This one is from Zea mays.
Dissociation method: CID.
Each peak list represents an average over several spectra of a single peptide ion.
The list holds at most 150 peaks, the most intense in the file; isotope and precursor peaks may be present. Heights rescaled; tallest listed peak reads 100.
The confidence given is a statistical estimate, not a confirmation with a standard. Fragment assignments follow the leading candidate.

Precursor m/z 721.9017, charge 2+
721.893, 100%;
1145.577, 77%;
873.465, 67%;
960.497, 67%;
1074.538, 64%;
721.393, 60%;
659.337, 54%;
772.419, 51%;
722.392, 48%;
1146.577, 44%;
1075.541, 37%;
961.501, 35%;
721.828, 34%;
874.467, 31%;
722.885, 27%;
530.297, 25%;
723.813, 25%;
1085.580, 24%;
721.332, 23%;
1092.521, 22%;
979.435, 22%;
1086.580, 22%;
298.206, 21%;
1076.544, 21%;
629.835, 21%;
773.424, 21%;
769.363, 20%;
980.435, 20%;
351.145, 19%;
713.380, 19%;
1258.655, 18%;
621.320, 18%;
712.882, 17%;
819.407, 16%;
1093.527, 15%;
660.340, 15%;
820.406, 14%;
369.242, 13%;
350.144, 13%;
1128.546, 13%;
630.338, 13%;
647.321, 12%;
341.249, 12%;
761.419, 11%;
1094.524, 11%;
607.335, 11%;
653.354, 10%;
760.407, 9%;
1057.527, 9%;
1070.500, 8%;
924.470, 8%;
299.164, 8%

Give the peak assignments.
* 530.297 = y4+
* 659.337 = y5+ +E
* 772.419 = y6+ +L
* 873.465 = y7+ +T
* 960.497 = y8+ +S
* 1074.538 = y9+ +N
* 1145.577 = y10+ +A
* 1258.655 = y11+ +I
* 629.835 = y11++
* 298.206 = b3+ +LAI
* 369.242 = b4+ +A
* 1128.546 = y10-NH3+
* 621.320 = y11-NH3++
* 653.354 = b7-H2O+
* 341.249 = a4+
* 712.882 = precursor-H2O++
* 713.380 = precursor-NH3++
* 721.893 = precursor++
* 299.164 = internal-IAN
* 630.338 = y11++ 13C
* 660.340 = y5+ 13C
* 722.392 = precursor++ 13C
* 722.885 = precursor++ 13C2
* 773.424 = y6+ 13C
* 874.467 = y7+ 13C
* 961.501 = y8+ 13C
* 1075.541 = y9+ 13C
* 1076.544 = y9+ 13C2
* 1146.577 = y10+ 13C

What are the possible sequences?
LAIANSTLENQLR (99%)

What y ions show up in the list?
y4, y5, y6, y7, y8, y9, y10 and y11.